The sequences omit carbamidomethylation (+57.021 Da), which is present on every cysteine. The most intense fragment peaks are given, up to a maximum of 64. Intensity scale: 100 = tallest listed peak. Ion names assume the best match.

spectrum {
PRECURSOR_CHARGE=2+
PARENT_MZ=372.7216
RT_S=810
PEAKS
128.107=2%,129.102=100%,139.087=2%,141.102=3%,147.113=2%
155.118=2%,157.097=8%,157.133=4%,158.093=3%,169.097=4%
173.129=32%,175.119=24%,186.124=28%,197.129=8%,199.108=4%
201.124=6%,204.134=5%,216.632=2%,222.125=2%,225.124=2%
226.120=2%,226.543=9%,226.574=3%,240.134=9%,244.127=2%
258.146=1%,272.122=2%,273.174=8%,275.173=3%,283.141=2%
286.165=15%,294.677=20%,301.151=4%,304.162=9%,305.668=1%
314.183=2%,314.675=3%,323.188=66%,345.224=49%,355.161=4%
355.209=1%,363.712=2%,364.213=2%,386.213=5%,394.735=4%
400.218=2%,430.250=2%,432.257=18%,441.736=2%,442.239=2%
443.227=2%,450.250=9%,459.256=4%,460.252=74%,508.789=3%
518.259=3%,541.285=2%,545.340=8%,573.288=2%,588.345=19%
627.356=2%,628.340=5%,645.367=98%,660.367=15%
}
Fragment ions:
175.119,y1
345.224,y3
460.252,y4
588.345,y5
294.677,y5(2+)
645.367,y6
323.188,y6(2+)
157.097,b2
400.218,b4
158.093,y1-NH3
442.239,y4-H2O
443.227,y4-NH3
286.165,y5-NH3(2+)
627.356,y6-H2O
628.340,y6-NH3
314.183,y6-H2O(2+)
314.675,y6-NH3(2+)
139.087,b2-H2O
129.102,a2
363.712,precursor-H2O(2+)
364.213,precursor-NH3(2+)
186.124,internal-GK
244.127,internal-KD
301.151,internal-GKD
Top candidate: VGKDGIR - 98%
Monoisotopic mass: 743.4290 Da
Share of listed intensity explained: 72%
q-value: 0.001
From protein: ABC-type dipeptide transport system, periplasmic component (Ferpe_0409, H9UAK6)
Residues: 377-383
Measured neutral mass: 743.429 Da
Residues whose order the peaks leave open: G5-I6

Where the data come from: Sample origin: Fervidobacterium pennivorans DSM 9078. Protease for the digest: trypsin. Instrument for these spectra: Orbitrap Exploris 480.